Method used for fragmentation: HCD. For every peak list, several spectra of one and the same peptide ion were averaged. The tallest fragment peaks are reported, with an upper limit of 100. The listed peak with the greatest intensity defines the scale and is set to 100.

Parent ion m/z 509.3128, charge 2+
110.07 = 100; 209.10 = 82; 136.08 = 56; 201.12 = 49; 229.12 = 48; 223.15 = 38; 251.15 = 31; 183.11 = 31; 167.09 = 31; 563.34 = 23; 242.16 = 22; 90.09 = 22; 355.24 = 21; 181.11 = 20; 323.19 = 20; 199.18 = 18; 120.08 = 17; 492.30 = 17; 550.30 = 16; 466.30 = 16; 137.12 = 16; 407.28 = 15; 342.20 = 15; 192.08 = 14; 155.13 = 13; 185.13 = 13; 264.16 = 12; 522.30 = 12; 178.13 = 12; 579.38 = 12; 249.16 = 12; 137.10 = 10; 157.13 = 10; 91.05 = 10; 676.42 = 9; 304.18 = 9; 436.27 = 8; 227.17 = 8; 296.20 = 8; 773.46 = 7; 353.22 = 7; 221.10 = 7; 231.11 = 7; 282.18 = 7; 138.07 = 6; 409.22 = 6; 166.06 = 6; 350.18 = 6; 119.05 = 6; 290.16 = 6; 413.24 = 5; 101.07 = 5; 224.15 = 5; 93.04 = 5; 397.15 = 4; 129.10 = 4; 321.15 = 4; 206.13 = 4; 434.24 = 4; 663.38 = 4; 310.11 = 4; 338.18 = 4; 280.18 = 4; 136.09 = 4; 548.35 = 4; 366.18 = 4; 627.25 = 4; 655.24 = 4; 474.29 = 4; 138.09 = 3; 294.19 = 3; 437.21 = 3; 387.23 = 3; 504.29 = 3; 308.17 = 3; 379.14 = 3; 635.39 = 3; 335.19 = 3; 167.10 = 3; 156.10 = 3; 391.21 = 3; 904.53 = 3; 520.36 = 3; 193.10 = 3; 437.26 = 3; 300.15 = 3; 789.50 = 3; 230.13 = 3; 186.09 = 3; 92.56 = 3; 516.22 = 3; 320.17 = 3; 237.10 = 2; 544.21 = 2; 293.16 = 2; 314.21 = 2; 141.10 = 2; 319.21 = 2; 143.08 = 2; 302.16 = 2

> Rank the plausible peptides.
LDLIAHISK(+8.01) (prob. 99%)

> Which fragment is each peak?
110.07 = imm(H); 201.12 = a2; 229.12 = b2; 563.34 = y5; 242.16 = y2; 355.24 = y3; 323.19 = b6-H2O(2+); 492.30 = y4; 137.12 = y1-H2O; 342.20 = b3; 155.13 = y1; 676.42 = y6; 409.22 = int(AHIS); 413.24 = int(DLIA); 224.15 = y2-H2O; 663.38 = b6; 338.18 = int(HIS); 474.29 = y4-H2O; 635.39 = a6; 904.53 = y8; 789.50 = y7; 320.17 = int(HIS-H2O); 314.21 = a3

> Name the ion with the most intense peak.
mz=110.07; ion=imm(H); description=the immonium ion of histidine